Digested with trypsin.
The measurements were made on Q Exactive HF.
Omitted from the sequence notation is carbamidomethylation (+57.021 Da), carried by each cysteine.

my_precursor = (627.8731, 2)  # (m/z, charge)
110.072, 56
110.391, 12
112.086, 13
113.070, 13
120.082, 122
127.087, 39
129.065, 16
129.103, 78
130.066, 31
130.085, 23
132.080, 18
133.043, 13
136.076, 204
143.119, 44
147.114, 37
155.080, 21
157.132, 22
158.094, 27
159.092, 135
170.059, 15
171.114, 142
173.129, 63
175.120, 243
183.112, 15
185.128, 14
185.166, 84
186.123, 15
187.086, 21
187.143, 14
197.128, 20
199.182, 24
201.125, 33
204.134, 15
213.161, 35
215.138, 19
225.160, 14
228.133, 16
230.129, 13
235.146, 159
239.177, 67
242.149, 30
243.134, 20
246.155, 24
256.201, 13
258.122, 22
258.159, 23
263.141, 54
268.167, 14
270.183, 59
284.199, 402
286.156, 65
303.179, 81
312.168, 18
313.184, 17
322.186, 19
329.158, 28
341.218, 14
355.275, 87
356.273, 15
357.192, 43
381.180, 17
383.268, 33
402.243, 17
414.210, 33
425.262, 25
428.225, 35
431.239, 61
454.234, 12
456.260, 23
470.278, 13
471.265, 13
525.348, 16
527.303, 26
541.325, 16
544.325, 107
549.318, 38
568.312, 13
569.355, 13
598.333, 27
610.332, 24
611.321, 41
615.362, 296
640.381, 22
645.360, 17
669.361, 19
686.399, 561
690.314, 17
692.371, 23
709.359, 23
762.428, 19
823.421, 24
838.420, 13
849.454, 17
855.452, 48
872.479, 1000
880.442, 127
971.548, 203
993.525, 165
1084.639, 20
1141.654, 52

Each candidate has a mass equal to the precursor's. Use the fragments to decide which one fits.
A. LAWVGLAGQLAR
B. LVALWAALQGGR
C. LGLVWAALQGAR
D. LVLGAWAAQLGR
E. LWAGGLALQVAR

Final answer: C, LGLVWAALQGAR. Series b and y, matched ions: 9 for A, 5 for B, 15 for C, 8 for D and 6 for E.

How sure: 0.99
Assignments: 175.120 y1; 246.155 y2; 303.179 y3; 431.239 y4; 544.325 y5; 615.362 y6; 686.399 y7; 872.479 y8; 971.548 y9; 1084.639 y10; 1141.654 y11; 171.114 b2; 284.199 b3; 383.268 b4; 640.381 b6; 158.094 y1-NH3; 286.156 y3-NH3; 414.210 y4-NH3; 598.333 y6-NH3; 855.452 y8-NH3; 428.225 y8-NH3²⁺; 143.119 a2; 256.201 a3; 355.275 a4; 129.065 int GA; 185.128 int AL; 185.166 int LV-CO; 213.161 int LV; 270.183 int GLV; 357.192 int VWA; 456.260 int GLVW; 470.278 int LVWA; 112.086 Imm-R-NH3; 159.092 Imm-W